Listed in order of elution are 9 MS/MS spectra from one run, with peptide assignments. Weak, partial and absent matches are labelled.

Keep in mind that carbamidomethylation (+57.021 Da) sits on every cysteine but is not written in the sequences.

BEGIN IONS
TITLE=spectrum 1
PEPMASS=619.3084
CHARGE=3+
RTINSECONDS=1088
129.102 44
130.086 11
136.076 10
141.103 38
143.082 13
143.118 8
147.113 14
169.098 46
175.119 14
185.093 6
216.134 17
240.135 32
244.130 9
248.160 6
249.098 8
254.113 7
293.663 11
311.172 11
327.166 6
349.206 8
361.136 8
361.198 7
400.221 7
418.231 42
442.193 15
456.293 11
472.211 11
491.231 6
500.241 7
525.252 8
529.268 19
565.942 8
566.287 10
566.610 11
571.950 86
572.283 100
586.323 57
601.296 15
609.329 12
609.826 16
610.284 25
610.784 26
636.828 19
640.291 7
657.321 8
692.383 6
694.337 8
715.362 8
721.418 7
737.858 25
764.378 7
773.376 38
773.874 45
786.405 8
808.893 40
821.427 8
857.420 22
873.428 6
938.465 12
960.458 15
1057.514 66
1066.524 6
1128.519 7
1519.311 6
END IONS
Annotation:
* 129.10 = y(1)-H2O
* 130.09 = y(1)-NH3
* 141.10 = int AP-CO
* 143.08 = b(2)
* 147.11 = y(1)
* 169.10 = int AP
* 185.09 = int PS
* 216.13 = y(2)-H2O
* 240.14 = b(3)
* 293.66 = y(6)++
* 311.17 = b(4)
* 327.17 = int PAAS
* 361.14 = int ASDS
* 400.22 = y(4)-H2O
* 418.23 = y(4)
* 442.19 = int PAASD
* 529.27 = y(11)++
* 571.95 = y(18)+++
* 572.28 = y(18)+++ isotope
* 586.32 = y(6)
* 636.83 = y(13)++
* 694.34 = y(14)++
* 715.36 = y(7)
* 737.86 = y(15)++
* 764.38 = y(16)-H2O++
* 773.38 = y(16)++
* 773.87 = y(16)++ isotope
* 786.41 = y(8)
* 808.89 = y(17)++
* 857.42 = y(18)++
* 873.43 = y(9)
* 960.46 = y(10)
* 1057.51 = y(11)
Peptide matches:
#1 AAPAASDSKPSSAEPAPSSK, 0.99
Molecular formula: C77H126N22O31 | Mass error: +4.0 ppm | Bonds covered: 14 of 19 | Precursor neutral mass: 1854.903 Da

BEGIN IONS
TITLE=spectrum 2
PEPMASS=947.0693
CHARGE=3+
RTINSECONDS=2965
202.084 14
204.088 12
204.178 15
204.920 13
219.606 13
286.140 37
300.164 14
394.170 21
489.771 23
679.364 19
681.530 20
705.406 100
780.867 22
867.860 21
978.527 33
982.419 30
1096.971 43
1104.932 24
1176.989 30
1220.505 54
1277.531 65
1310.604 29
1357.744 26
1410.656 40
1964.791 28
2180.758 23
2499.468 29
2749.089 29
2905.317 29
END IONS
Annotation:
* 202.08 = int NS
* 286.14 = b(3)
* 705.41 = y(6)
* 867.86 = y(15)++
* 1096.97 = y(19)++
* 1176.99 = y(20)++
* 1220.51 = y(21)++
* 1277.53 = y(22)++
* 1310.60 = y(12)
* 1964.79 = y(17)
Peptide matches:
#1 DAVNSCDITEYCTGDSGQ(+0.98)CPPNLHK, 0.65
Precursor neutral mass: 2838.186 Da

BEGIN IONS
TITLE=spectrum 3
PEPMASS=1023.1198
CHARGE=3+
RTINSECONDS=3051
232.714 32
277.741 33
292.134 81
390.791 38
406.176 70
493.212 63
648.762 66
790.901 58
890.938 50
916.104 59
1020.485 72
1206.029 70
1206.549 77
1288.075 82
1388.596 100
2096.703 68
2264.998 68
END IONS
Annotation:
* 292.13 = y(2)
* 406.18 = y(4)
* 493.21 = y(5)
* 790.90 = b(17)++
* 890.94 = b(19)++
* 1206.55 = b(24)++
* 1288.08 = b(25)++
* 1388.60 = b(28)++
* 2265.00 = b(23)-H2O
Peptide matches:
#1 KSPATPQ(+0.98)AKPDGAAGMAAEEEEDEYSGGLC, 0.45
Precursor neutral mass: 3066.338 Da

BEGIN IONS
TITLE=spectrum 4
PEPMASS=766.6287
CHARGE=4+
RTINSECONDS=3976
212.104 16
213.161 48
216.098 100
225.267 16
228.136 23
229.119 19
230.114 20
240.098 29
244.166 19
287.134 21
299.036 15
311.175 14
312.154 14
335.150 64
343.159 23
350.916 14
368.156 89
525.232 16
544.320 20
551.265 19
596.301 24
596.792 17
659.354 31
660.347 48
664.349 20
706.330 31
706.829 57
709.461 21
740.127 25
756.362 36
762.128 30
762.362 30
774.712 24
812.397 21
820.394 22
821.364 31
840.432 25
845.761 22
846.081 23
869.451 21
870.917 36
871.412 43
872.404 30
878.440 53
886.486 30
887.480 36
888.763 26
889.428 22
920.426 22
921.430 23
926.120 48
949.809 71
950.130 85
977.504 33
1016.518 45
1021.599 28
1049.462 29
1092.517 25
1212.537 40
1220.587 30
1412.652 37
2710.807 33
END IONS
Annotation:
* 216.10 = b(2)
* 287.13 = b(3)
* 335.15 = y(2)
* 525.23 = y(8)++
* 596.79 = b(11)-H2O++
* 706.33 = y(5)
* 706.83 = y(11)++
* 756.36 = y(12)++
* 762.13 = precursor-H2O++++
* 762.36 = precursor-NH3++++
* 820.39 = y(13)++
* 821.36 = y(6)
* 870.92 = y(14)++
* 871.41 = y(14)++ isotope
* 888.76 = y(22)+++
* 920.43 = y(7)
* 921.43 = y(7) isotope
* 950.13 = y(24)+++
* 1049.46 = y(8)
* 1092.52 = y(18)++
* 1212.54 = y(9)
* 1412.65 = y(11)
Peptide matches:
#1 NTALETLHQN(+0.98)SITQVSIYEVDKQDCR, 0.40
#2 NTALETLHQNSITQVSIYEVDKQDCR with an M+1 precursor, 0.35
#3 NTALETLHQ(+0.98)NSITQVSIYEVDKQDCR, 0.20
Precursor neutral mass: 3062.486 Da

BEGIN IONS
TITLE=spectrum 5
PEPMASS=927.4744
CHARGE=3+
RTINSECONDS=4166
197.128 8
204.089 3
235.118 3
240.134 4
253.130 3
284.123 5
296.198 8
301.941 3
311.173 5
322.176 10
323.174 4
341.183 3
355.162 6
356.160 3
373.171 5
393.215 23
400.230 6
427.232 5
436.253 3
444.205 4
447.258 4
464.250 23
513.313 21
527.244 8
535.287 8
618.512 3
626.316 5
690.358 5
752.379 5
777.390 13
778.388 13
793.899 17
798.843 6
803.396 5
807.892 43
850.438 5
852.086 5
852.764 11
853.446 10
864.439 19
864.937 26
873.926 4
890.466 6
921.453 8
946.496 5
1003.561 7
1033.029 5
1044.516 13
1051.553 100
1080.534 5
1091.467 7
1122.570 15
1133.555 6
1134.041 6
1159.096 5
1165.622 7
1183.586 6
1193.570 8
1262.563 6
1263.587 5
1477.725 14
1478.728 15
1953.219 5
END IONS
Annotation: none
Peptide matches: unidentified
Precursor neutral mass: 2779.401 Da

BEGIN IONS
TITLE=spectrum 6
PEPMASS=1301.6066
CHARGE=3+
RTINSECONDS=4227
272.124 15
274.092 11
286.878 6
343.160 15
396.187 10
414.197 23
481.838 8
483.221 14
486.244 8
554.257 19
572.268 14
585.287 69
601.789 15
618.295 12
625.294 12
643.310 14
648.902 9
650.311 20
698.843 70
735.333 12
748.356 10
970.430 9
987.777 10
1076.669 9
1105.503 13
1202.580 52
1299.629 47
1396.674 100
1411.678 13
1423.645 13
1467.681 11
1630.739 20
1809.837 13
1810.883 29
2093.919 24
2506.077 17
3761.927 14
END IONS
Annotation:
* 272.12 = b(3)
* 343.16 = b(4)
* 396.19 = b(5)-H2O
* 414.20 = b(5)
* 554.26 = b(7)-H2O
* 572.27 = b(7)
* 585.29 = y(5)
* 601.79 = y(10)++
* 618.30 = int PPPYY
* 625.29 = b(8)-H2O
* 643.31 = b(8)
* 650.31 = y(11)++
* 698.84 = y(12)++
* 748.36 = y(6)
* 1105.50 = y(9)
* 1202.58 = y(10)
* 1299.63 = y(11)
* 1396.67 = y(12)
* 1467.68 = y(26)++
* 1630.74 = y(28)++
* 1809.84 = y(16)
* 2093.92 = b(20)
Peptide matches:
#1 AAEAAASAYYNPGNPHN(+0.98)VYMPTSQPPPPPYYPPEDK, 0.30
#2 AAEAAASAYYNPGN(+0.98)PHNVYMPTSQPPPPPYYPPEDK, 0.25
#3 AAEAAASAYYN(+0.98)PGNPHNVYMPTSQPPPPPYYPPEDK, 0.25
The doubt is over which residue is modified.
Precursor neutral mass: 3901.798 Da

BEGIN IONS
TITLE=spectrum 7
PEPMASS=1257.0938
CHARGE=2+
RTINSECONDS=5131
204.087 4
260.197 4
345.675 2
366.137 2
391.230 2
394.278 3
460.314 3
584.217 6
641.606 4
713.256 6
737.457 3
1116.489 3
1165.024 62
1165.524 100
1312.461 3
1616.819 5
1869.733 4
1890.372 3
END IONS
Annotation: none
Peptide matches: unknown
Precursor neutral mass: 2512.173 Da

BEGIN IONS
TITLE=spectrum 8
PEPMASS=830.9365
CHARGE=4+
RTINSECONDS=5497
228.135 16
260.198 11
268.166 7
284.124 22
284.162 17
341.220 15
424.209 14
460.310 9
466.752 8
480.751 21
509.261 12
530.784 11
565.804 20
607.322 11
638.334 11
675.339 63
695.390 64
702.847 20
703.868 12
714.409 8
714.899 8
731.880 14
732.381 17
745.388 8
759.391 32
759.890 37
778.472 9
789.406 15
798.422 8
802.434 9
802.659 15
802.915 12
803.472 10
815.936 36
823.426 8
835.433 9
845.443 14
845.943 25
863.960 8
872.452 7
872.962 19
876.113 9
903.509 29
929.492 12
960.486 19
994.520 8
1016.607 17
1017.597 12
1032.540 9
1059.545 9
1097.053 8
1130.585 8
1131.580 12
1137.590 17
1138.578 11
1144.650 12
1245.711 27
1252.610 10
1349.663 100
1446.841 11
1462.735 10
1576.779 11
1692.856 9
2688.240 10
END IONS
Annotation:
* 228.14 = int LN
* 284.12 = int PAD
* 341.22 = int ILN
* 480.75 = b(10)++
* 565.80 = b(12)++
* 607.32 = b(13)-H2O++
* 675.34 = y(11)++
* 695.39 = y(5)
* 731.88 = y(12)++
* 732.38 = y(12)++ isotope
* 759.39 = b(16)++
* 759.89 = b(16)++ isotope
* 815.94 = b(17)++
* 823.43 = b(9)
* 845.44 = y(14)++
* 845.94 = y(14)++ isotope
* 863.96 = b(18)-NH3++
* 929.49 = b(19)++
* 960.49 = b(10)
* 994.52 = y(17)++
* 1059.55 = b(11)
* 1130.59 = b(12)
* 1131.58 = b(12) isotope
* 1137.59 = y(9)
* 1252.61 = y(10)
* 1349.66 = y(11)
* 1462.74 = y(12)
* 1576.78 = y(13)
Peptide matches:
#1 IPADQGIAGHVATTGQILNIPDAYAHPLFYR with an M+1 precursor, 0.80
#2 IPADQGIAGHVATTGQILN(+0.98)IPDAYAHPLFYR, 0.10
The extra dalton could be deamidation or an isotope peak.
Precursor neutral mass: 3319.717 Da (M+1 peak)

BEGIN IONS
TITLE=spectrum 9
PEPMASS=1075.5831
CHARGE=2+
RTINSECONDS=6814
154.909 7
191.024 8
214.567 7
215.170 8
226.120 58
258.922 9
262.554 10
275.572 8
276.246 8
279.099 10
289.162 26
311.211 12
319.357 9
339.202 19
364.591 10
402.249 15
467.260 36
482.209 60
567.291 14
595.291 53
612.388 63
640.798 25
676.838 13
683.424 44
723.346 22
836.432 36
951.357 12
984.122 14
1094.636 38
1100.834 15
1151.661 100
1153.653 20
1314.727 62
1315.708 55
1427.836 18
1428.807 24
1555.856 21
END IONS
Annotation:
* 289.16 = y(2)
* 402.25 = y(3)
* 482.21 = b(4)
* 595.29 = b(5)
* 612.39 = y(5)
* 683.42 = y(6)
* 723.35 = b(6)
* 836.43 = b(7)
* 1094.64 = y(10)
* 1151.66 = y(11)
* 1314.73 = y(12)
* 1555.86 = y(14)
Peptide matches:
#1 CLPQ(-17.03)IQLYGPTNVAPIINR, 0.70
Precursor neutral mass: 2149.152 Da

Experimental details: Sample source (organism): Mus musculus. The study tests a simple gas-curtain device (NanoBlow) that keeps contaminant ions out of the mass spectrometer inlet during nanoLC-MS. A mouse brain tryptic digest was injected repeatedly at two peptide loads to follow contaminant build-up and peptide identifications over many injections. Conditions of this sample: material: brain tryptic digest; dose: 100 ng peptide injected. Proteolysis was carried out with trypsin. Measured on Q Exactive (HCD).